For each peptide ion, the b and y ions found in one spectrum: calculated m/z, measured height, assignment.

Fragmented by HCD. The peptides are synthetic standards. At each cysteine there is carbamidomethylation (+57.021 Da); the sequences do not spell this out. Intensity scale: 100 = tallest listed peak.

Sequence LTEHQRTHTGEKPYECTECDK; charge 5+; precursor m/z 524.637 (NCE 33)
422.170 / 100 <y3>, 652.261 / 58 <y5>, 147.113 / 47 <y1>, 812.291 / 47 <y6>, 759.332 / 46 <y18+++>, 551.213 / 43 <y4>, 262.140 / 39 <y2>, 1201.450 / 32 <y9>
713.646 / 28 <y17+++>, 645.813 / 25 <b11++>, 941.334 / 24 <y7>, 601.229 / 22 <y9++>, 603.296 / 21 <b15+++>, 215.139 / 19 <b2>, 502.257 / 15 <b8++>, 808.832 / 15 <y13++>
1104.397 / 15 <y8>, 709.860 / 14 <b12++>, 758.308 / 12 <y12++>, 473.576 / 11 <b12+++>, 609.299 / 11 <b5>, 406.649 / 8 <y6++>, 618.926 / 8 <y15+++>, 670.960 / 7 <y16+++>
383.204 / 6 <b6++>, 552.781 / 6 <b9++>, 839.918 / 6 <b14++>, 481.241 / 4 <b4>, 690.322 / 4 <b17+++>

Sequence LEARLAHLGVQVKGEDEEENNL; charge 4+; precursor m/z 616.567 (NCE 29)
659.013 / 100 <b18+++>, 594.846 / 94 <b11++>, 644.380 / 84 <b12++>, 702.027 / 78 <b19+++>, 396.230 / 70 <b7++>, 572.985 / 70 <b16+++>, 615.999 / 64 <b17+++>, 740.041 / 60 <b20+++>
132.102 / 51 <y1>, 481.283 / 48 <b9++>, 530.817 / 45 <b10++>, 791.452 / 44 <b7>, 988.016 / 43 <b18++>, 452.772 / 42 <b8++>, 858.973 / 33 <b16++>, 923.495 / 33 <b17++>
801.460 / 29 <b15++>, 1052.537 / 27 <b19++>, 534.642 / 22 <b15+++>, 654.393 / 19 <b6>, 708.428 / 19 <b13++>, 246.145 / 16 <y2>, 778.056 / 14 <b21+++>, 904.536 / 10 <b8>
1060.626 / 10 <b10>, 1109.559 / 8 <b20++>, 741.045 / 6 <y20+++>, 360.188 / 5 <y3>, 396.900 / 4 <b11+++>

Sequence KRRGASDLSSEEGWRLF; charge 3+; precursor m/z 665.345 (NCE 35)
386.215 / 100 <b7++>, 678.372 / 15 <y5>, 807.415 / 10 <y6>, 166.086 / 8 <y1>, 594.310 / 8 <b11++>, 687.342 / 8 <b13++>, 658.831 / 6 <b12++>, 1023.489 / 6 <y8>
1223.605 / 6 <y10>, 936.457 / 5 <y7>, 1110.521 / 5 <y9>, 221.156 / 3 <b3++>, 279.170 / 3 <y2>, 328.701 / 3 <b6++>, 435.271 / 3 <y3>, 442.757 / 3 <b8++>
621.351 / 3 <y4>, 486.273 / 2 <b9++>, 780.382 / 2 <b14++>

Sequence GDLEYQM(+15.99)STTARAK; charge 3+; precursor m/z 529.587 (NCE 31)
586.790 / 100 <y10++>, 651.311 / 70 <y11++>, 707.853 / 29 <y12++>, 734.416 / 21 <y7>, 505.258 / 16 <y9++>, 881.451 / 15 <y8>, 286.140 / 14 <b3>, 546.336 / 12 <y5>
173.056 / 11 <b2>, 647.383 / 9 <y6>, 441.229 / 7 <y8++>, 415.182 / 6 <b4>, 445.288 / 6 <y4>, 374.251 / 4 <y3>, 147.113 / 3 <y1>, 218.150 / 3 <y2>
1009.510 / 3 <y9>, 324.195 / 2 <y6++>

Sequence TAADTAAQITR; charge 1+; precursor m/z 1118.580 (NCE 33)
760.431 / 100 <y7>, 175.119 / 16 <y1>, 460.204 / 9 <b5>, 730.337 / 9 <b8>, 531.241 / 8 <b6>, 602.278 / 6 <b7>, 659.383 / 6 <y6>, 276.167 / 5 <y2>
517.309 / 4 <y4>, 588.346 / 4 <y5>, 843.421 / 4 <b9>

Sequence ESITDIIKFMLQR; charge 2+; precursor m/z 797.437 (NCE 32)
935.549 / 100 <y7>, 822.465 / 87 <y6>, 694.370 / 81 <y5>, 632.858 / 45 <y10++>, 1264.708 / 42 <y10>, 1163.661 / 39 <y9>, 330.166 / 35 <b3>, 546.241 / 32 <b5>
175.119 / 26 <y1>, 1048.634 / 26 <y8>, 547.302 / 19 <y4>, 217.082 / 13 <b2>, 416.262 / 13 <y3>, 303.178 / 10 <y2>, 431.214 / 10 <b4>, 659.325 / 10 <b6>
689.400 / 10 <y11++>, 732.916 / 10 <y12++>, 1178.613 / 6 <b10>

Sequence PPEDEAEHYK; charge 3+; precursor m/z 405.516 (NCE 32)
147.113 / 100 <y1>, 439.182 / 99 <b4>, 310.176 / 64 <y2>, 447.235 / 54 <y3>, 1020.427 / 49 <y8>, 568.225 / 37 <b5>, 891.384 / 36 <y7>, 559.243 / 34 <y9++>
647.315 / 28 <y5>, 576.278 / 22 <y4>, 224.121 / 19 <y3++>, 324.155 / 17 <b3>, 776.357 / 16 <y6>, 639.262 / 13 <b6>, 768.305 / 12 <b7>, 195.113 / 9 <b2>